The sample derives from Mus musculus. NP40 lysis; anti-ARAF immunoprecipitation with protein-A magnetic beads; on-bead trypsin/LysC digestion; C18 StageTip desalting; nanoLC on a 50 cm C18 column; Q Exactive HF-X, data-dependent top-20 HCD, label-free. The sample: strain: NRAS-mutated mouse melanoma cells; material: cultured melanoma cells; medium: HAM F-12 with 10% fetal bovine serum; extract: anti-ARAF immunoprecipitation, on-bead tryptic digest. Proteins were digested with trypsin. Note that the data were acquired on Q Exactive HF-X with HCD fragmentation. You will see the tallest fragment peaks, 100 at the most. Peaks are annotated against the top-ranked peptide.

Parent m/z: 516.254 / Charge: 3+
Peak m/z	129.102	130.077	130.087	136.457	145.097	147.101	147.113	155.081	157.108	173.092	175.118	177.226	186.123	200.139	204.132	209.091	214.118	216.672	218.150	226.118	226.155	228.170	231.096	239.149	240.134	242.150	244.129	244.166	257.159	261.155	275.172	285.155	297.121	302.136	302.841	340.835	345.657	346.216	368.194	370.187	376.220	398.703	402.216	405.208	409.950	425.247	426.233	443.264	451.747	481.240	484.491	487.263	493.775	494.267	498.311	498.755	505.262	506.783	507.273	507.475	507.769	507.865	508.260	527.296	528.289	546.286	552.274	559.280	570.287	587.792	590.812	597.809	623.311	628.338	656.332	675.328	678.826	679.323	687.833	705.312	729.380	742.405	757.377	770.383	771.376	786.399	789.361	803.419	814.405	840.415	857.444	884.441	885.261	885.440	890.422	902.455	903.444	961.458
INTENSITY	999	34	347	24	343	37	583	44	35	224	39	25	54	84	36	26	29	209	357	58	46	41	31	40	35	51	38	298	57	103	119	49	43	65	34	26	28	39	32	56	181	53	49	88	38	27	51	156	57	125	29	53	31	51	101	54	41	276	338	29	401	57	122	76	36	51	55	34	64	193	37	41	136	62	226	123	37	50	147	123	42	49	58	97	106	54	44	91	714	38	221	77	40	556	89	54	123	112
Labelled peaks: y1-H2O = 129.102, y1-NH3 = 130.087, a2 = 145.097, y1 = 147.113, b2-H2O = 155.081, b2 = 173.092, y2-H2O = 186.123, y2 = 204.132, int GGV = 214.118, y3-NH3 = 244.129, int AGK = 257.159, y3 = 261.155, int AGGV = 285.155, b3 = 302.136, y5 = 405.208, y11^2 = 481.240, b12-H2O^2 = 505.262, y13^2 = 559.280, y14^2 = 587.792, y15^2 = 623.311, y16-H2O^2 = 678.826, y16-NH3^2 = 679.323, y16^2 = 687.833, y8 = 705.312, y10 = 890.422, y11 = 961.458
ID: TAEAGGVAGKGQDGSGGK [99%]
Modified residues: none
Molecular formula: C61H103N21O26
Monoisotopic mass: 1545.7383 Da
Explained intensity: 37%
Cleavages seen: 11 of 17
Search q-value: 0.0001
Protein: Poly [ADP-ribose] polymerase 1 (Parp1, P11103)
Protein positions: 88-105
Measured neutral mass: 1545.740 Da
Another precursor seems to contribute: RLQEETGAK, 2+, precursor 516.28. Ions: y2 = 218.150, y3 = 275.172, y4 = 376.220, b4 = 527.296, b5 = 656.332, b6 = 757.377, b7 = 814.405, b8 = 885.440